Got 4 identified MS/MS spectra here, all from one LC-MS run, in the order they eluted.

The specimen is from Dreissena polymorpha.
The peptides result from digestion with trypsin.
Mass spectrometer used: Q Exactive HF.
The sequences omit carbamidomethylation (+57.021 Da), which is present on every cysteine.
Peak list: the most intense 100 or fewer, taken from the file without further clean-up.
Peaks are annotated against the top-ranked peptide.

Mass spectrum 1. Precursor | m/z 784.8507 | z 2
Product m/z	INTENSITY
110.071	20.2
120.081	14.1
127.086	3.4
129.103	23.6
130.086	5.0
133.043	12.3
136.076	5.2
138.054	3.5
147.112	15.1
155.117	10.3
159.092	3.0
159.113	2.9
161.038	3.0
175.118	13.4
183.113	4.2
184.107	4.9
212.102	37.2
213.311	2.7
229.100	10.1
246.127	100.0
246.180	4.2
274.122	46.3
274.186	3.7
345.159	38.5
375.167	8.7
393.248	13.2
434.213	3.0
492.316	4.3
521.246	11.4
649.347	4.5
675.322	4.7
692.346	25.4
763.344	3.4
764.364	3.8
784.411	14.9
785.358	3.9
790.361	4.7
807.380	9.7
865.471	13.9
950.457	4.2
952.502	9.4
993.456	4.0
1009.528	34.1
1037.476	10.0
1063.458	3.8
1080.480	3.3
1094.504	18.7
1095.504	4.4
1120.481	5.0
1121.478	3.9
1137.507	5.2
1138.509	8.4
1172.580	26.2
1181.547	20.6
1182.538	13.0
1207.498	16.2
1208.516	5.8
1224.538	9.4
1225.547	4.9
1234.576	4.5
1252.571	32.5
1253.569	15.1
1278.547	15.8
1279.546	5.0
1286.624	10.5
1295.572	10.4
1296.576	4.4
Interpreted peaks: y1 +R at 175.118 | y2 +V at 274.186 | y3 +C at 434.213 | y4 +S at 521.246 | y5 +K[+43.0058] at 692.346 | y6 +D at 807.380 | y7 +W at 993.456 | y8 +S at 1080.480 | y9 +G at 1137.507 | y10 +S at 1224.538 | y11 +A at 1295.572 | b2 +CL at 274.122 | b3 +A at 345.159 | y5-NH3 at 675.322 | y6-NH3 at 790.361 | y8-NH3 at 1063.458 | y9-NH3 at 1120.481 | y10-NH3 at 1207.498 | y11-NH3 at 1278.547 | a1 at 133.043 | a2 at 246.127 | W immonium at 159.092 | y9-NH3 isotope at 1121.478 | y10 isotope at 1225.547 | y11-NH3 isotope at 1279.546 | y11 isotope at 1296.576
Likeliest peptide: CLASGSWDK[+43.0058]SCVR
Confidence: 90%
Close rivals: nothing close

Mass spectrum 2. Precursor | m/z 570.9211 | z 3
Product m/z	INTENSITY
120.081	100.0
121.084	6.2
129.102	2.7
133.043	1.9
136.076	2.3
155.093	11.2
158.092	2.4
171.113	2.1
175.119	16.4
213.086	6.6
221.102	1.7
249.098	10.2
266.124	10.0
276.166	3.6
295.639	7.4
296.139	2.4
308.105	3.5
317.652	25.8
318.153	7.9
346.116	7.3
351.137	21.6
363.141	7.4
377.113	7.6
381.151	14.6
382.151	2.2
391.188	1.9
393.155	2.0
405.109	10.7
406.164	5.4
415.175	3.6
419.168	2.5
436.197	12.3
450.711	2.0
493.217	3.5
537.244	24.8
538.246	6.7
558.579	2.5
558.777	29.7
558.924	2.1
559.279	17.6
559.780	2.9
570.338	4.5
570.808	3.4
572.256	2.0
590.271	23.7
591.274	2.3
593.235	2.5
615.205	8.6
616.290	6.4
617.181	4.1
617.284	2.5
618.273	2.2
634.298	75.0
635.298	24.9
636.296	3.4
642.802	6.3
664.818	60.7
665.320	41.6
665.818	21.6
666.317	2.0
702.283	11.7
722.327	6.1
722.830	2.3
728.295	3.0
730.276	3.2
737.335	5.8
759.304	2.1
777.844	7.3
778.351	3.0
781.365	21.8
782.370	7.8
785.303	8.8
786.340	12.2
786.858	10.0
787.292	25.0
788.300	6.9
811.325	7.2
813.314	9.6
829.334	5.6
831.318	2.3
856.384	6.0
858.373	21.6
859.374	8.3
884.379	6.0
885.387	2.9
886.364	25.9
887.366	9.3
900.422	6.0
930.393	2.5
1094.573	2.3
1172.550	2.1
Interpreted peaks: y1 +R at 175.119 | y2 +T at 276.166 | y3 +C at 436.197 | y4 +T at 537.244 | y5 +P at 634.298 | y5(2+) at 317.652 | y6 +F at 781.365 | y6(2+) at 391.188 | y9 +ITV at 1094.573 | y10(2+) +D[+23.9581] at 617.284 | b2 +HQ at 266.124 | b3 +D at 381.151 | b6 +PD[+23.9581]I at 730.276 | b7 +T at 831.318 | b8 +V at 930.393 | y1-NH3 at 158.092 | y3-NH3 at 419.168 | y5-H2O at 616.290 | b2-NH3 at 249.098 | b3-H2O at 363.141 | b7-H2O at 813.314 | a6 at 702.283 | internal DP at 213.086 | F immonium at 120.081 | C(cam) immonium at 133.043 | F immonium isotope at 121.084 | y5(2+) isotope at 318.153 | b3 isotope at 382.151 | y4 isotope at 538.246 | y5 isotope at 635.298 | y5 2nd isotope at 636.296 | y6 isotope at 782.370
Likeliest peptide: HQDPDITVFPTCTR, carrying an aluminium ion in place of three protons (+23.958 Da) at an undetermined site
Confidence: 90%
Close rivals: nothing close

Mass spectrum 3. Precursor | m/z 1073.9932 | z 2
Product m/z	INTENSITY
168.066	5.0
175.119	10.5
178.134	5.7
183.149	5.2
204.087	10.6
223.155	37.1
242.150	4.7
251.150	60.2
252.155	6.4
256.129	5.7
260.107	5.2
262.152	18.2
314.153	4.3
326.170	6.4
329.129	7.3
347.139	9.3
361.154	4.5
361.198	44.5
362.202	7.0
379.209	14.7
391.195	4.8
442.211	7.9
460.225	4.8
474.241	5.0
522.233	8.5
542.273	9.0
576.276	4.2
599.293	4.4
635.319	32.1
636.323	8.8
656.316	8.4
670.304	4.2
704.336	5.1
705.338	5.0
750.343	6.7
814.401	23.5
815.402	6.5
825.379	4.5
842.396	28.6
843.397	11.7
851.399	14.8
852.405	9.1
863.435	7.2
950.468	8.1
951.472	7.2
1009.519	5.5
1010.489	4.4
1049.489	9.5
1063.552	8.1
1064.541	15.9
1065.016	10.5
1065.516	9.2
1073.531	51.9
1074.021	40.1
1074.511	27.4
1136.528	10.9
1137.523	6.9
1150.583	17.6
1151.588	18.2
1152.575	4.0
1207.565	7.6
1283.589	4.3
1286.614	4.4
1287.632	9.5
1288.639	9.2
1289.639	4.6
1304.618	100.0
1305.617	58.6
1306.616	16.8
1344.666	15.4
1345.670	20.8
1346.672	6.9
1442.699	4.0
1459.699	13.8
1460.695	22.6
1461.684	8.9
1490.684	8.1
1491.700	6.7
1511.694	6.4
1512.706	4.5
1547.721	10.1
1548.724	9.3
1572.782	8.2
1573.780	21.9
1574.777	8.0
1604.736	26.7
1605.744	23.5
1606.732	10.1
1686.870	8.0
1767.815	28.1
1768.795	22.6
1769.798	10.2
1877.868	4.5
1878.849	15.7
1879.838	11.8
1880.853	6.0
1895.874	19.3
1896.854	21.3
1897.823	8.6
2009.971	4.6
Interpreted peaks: y1 +R at 175.119 | y2 +S at 262.152 | y3 +E at 391.195 | y4 +M at 522.233 | y5 +I at 635.319 | y6 +D at 750.343 | y7 +I at 863.435 | y9 +GE at 1049.489 | y10 +S at 1136.528 | y11 +A at 1207.565 | y12 +P at 1304.618 | y13 +W at 1490.684 | y14 +G at 1547.721 | y15 +G at 1604.736 | y16 +Y at 1767.815 | y17 +Q at 1895.874 | b2 +HL at 251.150 | b3 +Q at 379.209 | b4 +Y at 542.273 | b5 +G at 599.293 | b6 +G at 656.316 | b7 +W at 842.396 | b9 +PA at 1010.489 | b12 +SGE at 1283.589 | b14 +ID at 1511.694 | y12-H2O at 1286.614 | y17-H2O at 1877.868 | y17-NH3 at 1878.849 | b3-H2O at 361.198 | b7-NH3 at 825.379 | a2 at 223.155 | a7 at 814.401 | internal LQ at 242.150 | internal PAS at 256.129 | internal WPAS at 442.211 | b2 isotope at 252.155 | b3-H2O isotope at 362.202 | y5 isotope at 636.323 | a7 isotope at 815.402 | b7 isotope at 843.397 | y10 isotope at 1137.523 | y12 isotope at 1305.617 | y12 2nd isotope at 1306.616 | b14 isotope at 1512.706 | y14 isotope at 1548.724 | y15 isotope at 1605.744 | y17-NH3 isotope at 1879.838 | y17-NH3 2nd isotope at 1880.853
Likeliest peptide: HLQYGGWPASGEIDIMESR via the M+1 peak
Confidence: 90%
Close rivals: nothing close

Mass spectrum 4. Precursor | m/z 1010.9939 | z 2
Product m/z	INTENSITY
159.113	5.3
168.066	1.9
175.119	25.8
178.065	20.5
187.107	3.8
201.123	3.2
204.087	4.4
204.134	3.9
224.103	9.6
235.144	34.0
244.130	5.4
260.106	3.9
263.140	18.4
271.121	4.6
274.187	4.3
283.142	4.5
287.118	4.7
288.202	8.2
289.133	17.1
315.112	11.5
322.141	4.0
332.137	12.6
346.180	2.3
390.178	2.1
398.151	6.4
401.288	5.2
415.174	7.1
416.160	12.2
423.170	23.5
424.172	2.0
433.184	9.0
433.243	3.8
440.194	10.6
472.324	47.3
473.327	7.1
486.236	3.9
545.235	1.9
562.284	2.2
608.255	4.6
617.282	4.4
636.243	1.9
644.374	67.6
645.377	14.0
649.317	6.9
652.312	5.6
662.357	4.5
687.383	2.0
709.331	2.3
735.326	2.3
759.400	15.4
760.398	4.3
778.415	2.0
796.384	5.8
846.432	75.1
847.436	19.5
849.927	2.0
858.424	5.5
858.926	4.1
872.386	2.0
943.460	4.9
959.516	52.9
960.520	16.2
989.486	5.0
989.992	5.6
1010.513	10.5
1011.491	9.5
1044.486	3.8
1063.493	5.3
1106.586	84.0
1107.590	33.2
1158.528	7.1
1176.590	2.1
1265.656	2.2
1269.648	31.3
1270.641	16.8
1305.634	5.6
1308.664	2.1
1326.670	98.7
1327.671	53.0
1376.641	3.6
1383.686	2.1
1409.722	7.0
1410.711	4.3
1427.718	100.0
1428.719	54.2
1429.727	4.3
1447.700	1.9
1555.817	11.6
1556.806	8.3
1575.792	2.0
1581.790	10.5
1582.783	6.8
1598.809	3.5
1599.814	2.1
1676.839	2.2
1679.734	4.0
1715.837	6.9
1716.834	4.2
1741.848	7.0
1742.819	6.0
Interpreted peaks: y1 +R at 175.119 | y2 +L at 288.202 | y3 +L at 401.288 | y4 +A at 472.324 | y6 +GD at 644.374 | y7 +D at 759.400 | y8 +S at 846.432 | y9 +I at 959.516 | y10 +F at 1106.586 | y11 +Y at 1269.648 | y12 +G at 1326.670 | y13 +T at 1427.718 | y14 +K[+43.0058] at 1598.809 | b2 +YV at 263.140 | b3 +C at 423.170 | y12-H2O at 1308.664 | y14-NH3 at 1581.790 | b9-NH3 at 1158.528 | a2 at 235.144 | internal IS at 201.123 | internal VC at 260.106 | internal TGY at 322.141 | internal CK[+43.0058] at 332.137 | internal CK[+43.0058]T-H2O at 415.174 | internal CK[+43.0058]T at 433.184 | b3 isotope at 424.172 | y4 isotope at 473.327 | y6 isotope at 645.377 | y7 isotope at 760.398 | y8 isotope at 847.436 | y9 isotope at 960.520 | y10 isotope at 1107.590 | y11 isotope at 1270.641 | y12 isotope at 1327.671 | y13 isotope at 1428.719 | y13 2nd isotope at 1429.727 | y14-NH3 isotope at 1582.783 | y14 isotope at 1599.814
Likeliest peptide: YVCK[+43.0058]TGYFISDGDALLR
Confidence: 90%
Close rivals: nothing close